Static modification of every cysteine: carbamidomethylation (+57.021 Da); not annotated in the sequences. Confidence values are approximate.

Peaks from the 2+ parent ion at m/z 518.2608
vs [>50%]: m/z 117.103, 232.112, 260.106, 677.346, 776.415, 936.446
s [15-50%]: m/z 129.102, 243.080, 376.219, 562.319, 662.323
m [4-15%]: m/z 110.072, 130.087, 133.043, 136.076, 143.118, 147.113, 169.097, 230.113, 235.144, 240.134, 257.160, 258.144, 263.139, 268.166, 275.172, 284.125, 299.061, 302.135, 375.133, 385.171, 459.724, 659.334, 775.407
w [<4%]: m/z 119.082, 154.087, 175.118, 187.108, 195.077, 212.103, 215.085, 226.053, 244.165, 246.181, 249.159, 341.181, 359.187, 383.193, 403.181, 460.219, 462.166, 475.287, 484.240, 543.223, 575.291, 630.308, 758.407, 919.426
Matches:
#1 VCVDSVTQK, 99%
Calculated mass: 1034.5066 Da
Precursor mass error: +0.4 ppm
Bonds covered: 8 of 8
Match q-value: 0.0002
Species: Trypanosoma brucei
Observed mass: 1034.507 Da
Residues whose order the peaks leave open: none
Ion assignments: y1 (147.113) | y2 (275.172) | y3 (376.219) | y4 (475.287) | y5 (562.319) | y6 (677.346) | y7 (776.415) | y8 (936.446) | b2 (260.106) | y1-H2O (129.102) | y1-NH3 (130.087) | y2-H2O (257.160) | y2-NH3 (258.144) | y6-H2O (659.334) | y7-H2O (758.407) | y8-NH3 (919.426) | y8-H2O^2+ (459.724) | b5-H2O (543.223) | a2 (232.112) | int SV-H2O (169.097) | int SV (187.108) | int TQ-H2O (212.103) | int TQ (230.113) | int VDS-H2O (284.125) | int VDS (302.135) | int CVD (375.133) | int DSVT (403.181) | int CVDS (462.166) | Imm-C(cam) (133.043)

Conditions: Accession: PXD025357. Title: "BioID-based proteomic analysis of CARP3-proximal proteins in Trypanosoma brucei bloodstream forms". This sample is of Trypanosoma brucei origin. Sample conditions: material: cells; time: bloodstream form. Proteins were subjected to digestion with trypsin. The data come from Q Exactive. The software merged each recognised isotope cluster into one peak at charge 1.